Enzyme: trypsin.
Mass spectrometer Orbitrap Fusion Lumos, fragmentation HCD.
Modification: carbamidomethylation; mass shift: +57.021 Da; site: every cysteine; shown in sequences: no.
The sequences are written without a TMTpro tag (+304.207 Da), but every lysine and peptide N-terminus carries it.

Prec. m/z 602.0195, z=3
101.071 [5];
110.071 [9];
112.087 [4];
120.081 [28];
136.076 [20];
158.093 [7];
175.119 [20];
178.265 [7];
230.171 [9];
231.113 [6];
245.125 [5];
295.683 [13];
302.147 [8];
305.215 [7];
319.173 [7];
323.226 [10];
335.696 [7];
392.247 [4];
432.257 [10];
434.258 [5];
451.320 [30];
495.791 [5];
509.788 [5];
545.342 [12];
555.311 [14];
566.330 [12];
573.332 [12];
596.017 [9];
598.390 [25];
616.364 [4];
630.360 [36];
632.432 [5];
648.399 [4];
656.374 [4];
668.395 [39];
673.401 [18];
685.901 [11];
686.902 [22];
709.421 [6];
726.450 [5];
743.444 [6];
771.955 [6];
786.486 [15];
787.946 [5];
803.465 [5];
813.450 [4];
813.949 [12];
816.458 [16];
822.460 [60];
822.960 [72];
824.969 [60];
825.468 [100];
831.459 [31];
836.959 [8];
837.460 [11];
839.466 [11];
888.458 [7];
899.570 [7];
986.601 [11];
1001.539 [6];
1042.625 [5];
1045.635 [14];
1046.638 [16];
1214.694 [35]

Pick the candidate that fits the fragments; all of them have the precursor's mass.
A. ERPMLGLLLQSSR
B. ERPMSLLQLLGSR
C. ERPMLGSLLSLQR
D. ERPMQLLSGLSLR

Candidate B.

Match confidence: 99%
Assignments: 175.12 is y1; 319.17 is y3; 432.26 is y4; 545.34 is y5; 673.40 is y6; 786.49 is y7; 899.57 is y8; 986.60 is y9; 1214.69 is y11; 685.90 is y12^2; 434.26 is b1; 295.68 is b2^2; 509.79 is b6^2; 566.33 is b7^2; 630.36 is b8^2; 686.90 is b9^2; 743.44 is b10^2; 771.96 is b11^2; 158.09 is y1-NH3; 245.13 is y2-NH3; 302.15 is y3-NH3; 656.37 is y6-NH3; 573.33 is b2-NH3; 335.70 is b3-NH3^2; 888.46 is b5-NH3; 1001.54 is b6-NH3; 596.02 is parent-H2O^3; 101.07 is imm. Q; 112.09 is imm. R-NH3; 305.22 is intact tag